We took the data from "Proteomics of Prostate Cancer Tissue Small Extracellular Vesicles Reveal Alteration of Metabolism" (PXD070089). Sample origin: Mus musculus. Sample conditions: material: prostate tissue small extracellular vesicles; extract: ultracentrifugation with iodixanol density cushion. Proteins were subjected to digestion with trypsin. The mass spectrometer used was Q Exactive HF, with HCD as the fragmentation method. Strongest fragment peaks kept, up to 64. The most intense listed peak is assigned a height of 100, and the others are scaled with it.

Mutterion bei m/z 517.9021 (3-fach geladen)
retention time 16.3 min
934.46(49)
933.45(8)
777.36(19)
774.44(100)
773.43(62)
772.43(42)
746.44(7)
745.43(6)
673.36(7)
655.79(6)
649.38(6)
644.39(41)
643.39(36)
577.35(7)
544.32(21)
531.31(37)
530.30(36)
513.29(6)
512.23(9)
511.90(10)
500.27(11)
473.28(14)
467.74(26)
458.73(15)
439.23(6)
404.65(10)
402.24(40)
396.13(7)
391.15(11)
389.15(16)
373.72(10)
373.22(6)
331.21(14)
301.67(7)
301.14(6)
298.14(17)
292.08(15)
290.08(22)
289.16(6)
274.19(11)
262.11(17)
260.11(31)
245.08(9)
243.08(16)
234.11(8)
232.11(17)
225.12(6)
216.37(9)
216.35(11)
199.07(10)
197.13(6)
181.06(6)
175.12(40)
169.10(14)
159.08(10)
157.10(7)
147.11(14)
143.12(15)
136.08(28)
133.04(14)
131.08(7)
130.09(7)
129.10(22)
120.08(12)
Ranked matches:
1) QNYHQDAEAAINR, carrying a sodium ion in place of a proton (+21.982 Da) at an undetermined site	0.90
Protein: Ferritin heavy chain (Fth1, P09528)
Protein positions: 11-23
Species: Mus musculus
Annotation: y1 175.12, y2 289.16, y3 402.24, y4 473.28, y5 544.32, y6 673.36, b6 2+ 404.65, b3-NH3 389.15, b6-NH3 2+ 396.13, p-H2O 3+ 511.90, p-NH3 3+ 512.23, Imm-Y 136.08